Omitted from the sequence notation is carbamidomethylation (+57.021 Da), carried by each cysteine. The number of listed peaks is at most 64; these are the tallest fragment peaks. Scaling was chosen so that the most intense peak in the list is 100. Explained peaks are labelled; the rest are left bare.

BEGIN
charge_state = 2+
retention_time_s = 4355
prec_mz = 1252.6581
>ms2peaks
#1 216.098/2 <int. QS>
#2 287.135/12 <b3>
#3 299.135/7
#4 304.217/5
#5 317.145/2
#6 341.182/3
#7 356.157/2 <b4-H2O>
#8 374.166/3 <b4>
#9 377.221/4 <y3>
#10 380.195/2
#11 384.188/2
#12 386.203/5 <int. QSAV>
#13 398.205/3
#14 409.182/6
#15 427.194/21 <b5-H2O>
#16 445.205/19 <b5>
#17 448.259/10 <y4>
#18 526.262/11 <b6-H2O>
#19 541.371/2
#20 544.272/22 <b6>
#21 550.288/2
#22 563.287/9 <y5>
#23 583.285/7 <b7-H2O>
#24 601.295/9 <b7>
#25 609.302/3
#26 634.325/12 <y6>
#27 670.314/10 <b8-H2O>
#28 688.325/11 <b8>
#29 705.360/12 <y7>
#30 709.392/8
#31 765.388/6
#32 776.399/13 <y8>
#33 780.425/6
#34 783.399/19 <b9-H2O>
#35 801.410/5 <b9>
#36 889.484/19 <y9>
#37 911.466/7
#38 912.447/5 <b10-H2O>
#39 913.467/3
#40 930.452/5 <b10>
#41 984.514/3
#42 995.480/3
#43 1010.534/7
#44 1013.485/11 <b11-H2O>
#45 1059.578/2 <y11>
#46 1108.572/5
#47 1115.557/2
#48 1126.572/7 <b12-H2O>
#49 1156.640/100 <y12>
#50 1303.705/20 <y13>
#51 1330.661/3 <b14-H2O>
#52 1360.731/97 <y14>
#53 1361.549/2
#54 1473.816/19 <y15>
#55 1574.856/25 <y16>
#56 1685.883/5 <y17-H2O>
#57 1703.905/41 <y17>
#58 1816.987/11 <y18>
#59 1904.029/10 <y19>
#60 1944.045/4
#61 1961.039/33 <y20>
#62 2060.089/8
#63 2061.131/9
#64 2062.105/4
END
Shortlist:
- SAQSAVGSIETIGFPGILAAADAMVK (high)
Modifications: none | Formula: C110H182N28O36S | Mass error: +1.0 ppm | Share of listed intensity explained: 85% | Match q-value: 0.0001 | Protein's organism: Synechocystis sp. | Precursor neutral mass: 2503.302 Da | Order taken from the database: S1-Q3, G16-I17, M24-K26

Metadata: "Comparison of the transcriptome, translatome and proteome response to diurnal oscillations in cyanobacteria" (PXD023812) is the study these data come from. The sample material stems from Synechocystis sp. PCC 6803 substr. GT-I. Sample conditions: strain: PCC 6803 substrain GT-I; material: cells; medium: BG-11; setting: turbidostat photobioreactor, artificial day-night light regime, 7% CO2. The sample was digested using trypsin. Which instrument and fragmentation? Q Exactive HF and HCD.